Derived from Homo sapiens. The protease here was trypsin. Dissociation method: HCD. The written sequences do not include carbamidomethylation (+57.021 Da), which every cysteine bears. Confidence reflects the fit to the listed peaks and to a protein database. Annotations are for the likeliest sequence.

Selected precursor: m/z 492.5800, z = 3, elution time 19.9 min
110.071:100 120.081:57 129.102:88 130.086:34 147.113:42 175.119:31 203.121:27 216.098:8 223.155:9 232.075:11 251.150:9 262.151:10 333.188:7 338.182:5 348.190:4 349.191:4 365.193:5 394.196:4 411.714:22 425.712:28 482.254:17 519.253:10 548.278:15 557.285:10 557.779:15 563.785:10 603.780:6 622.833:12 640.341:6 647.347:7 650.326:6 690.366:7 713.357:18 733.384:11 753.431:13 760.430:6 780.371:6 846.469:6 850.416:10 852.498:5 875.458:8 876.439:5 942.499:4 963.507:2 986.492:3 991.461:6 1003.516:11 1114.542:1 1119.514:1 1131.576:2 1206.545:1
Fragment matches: 175.119 y1 +R, 262.151 y2 +S, 519.253 y4 +QE, 647.347 y5 +K, 760.430 y6 +L, 875.458 y7 +D, 1003.516 y8 +Q, 1131.576 y9 +Q, 622.833 y10^2+ +L, 232.075 b2 +AC, 986.492 y8-NH3, 1114.542 y9-NH3, 557.285 y9-H2O^2+, 557.779 y9-NH3^2+
Candidate sequences: {"ACLQQDLKQESR": "99%"}
Molecular formula: C59H102N20O22S | Calculated monoisotopic mass: 1474.7198 Da | Bonds covered: 9 of 11 | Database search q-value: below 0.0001 | Protein match: Chromodomain-helicase-DNA-binding protein 1-like (CHD1L, Q86WJ1) | Residues: 134-145 | Taxon: Homo sapiens